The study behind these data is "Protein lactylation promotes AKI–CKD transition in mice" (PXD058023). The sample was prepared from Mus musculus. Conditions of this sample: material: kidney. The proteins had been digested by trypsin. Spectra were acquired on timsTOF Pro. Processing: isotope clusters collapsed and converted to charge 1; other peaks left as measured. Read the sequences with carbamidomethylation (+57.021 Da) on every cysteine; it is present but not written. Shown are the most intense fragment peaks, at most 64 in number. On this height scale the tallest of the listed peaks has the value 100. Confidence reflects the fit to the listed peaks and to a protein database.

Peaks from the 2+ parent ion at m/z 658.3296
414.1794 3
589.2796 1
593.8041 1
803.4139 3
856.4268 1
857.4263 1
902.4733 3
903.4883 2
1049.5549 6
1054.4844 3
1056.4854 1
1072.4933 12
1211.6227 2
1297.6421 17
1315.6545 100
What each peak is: [(589.2796, "y5"), (803.4139, "y6 +K[+86.0368]"), (902.4733, "y7 +V"), (1049.5549, "y8 +F"), (593.8041, "y9 2+ +H"), (414.1794, "b3 +EHF"), (856.4268, "b6 +VK[+86.0368]E"), (1072.4933, "b8 +TD"), (1054.4844, "b8-H2O"), (1315.6545, "parent"), (857.4263, "b6 isotope")]
Proposed sequence: EHFVK[+86.0368]ETDPK
Conf.: 0.90
Mods: hydroxyisobutyrylation on K5 | Elemental formula: C59H90N14O20 | Precursor error: -0.7 ppm | Intensity explained: 86% | Bond coverage: 7 of 9 | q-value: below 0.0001 | Protein: Large ribosomal subunit protein mL38 (Mrpl38, Q8K2M0) | Location: 76-85 | Stretches of unproven order: T7-D8, P9-K10